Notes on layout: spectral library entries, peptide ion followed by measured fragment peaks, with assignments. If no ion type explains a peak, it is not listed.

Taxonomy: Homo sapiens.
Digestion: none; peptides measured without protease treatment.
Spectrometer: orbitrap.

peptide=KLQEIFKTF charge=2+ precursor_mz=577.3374
84.044[8%] "immonium E-18"
84.082[100%] "immonium K-17"
86.097[95%] "immonium L/I"
101.072[7%] "immonium Q"
101.108[9%] "a1"
120.081[50%] "immonium F"
166.087[34%] "y1"
242.187[10%] "b2"
249.124[19%] "y2-18"
267.135[58%] "y2"
370.246[8%] "b3"
371.194[21%] "internal LQE"
395.229[18%] "y3"
499.287[7%] "b4"
518.262[9%] "internal QEIF"
542.296[9%] "y4"
584.376[10%] "a5"
595.343[7%] "b5-17"
612.374[24%] "b5"
731.442[11%] "a6"
759.444[43%] "b6"
887.538[37%] "b7"
895.454[7%] "y7-17"
970.572[16%] "b8-18"
988.585[38%] "b8"
Estimated probability: 99%

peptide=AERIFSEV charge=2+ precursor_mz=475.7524
72.082[90%] "immonium V"
84.045[7%] "immonium E-18"
86.097[44%] "immonium L/I"
102.056[27%] "immonium E"
118.087[100%] "y1"
120.081[21%] "immonium F"
173.092[11%] "a2"
189.088[8%] "internal SE-28"
199.071[5%] "internal SE-18"
201.088[8%] "b2"
217.082[13%] "internal SE"
229.119[22%] "y2-18"
357.189[13%] "b3"
442.278[4%] "a4"
470.274[9%] "b4"
589.348[12%] "a5"
617.342[29%] "b5"
676.376[10%] "a6"
686.362[31%] "b6-18"
704.374[33%] "b6"
750.409[3%] "y6"
805.423[32%] "a7"
815.400[4%] "b7-18"
833.417[67%] "b7"
Estimated probability: 99%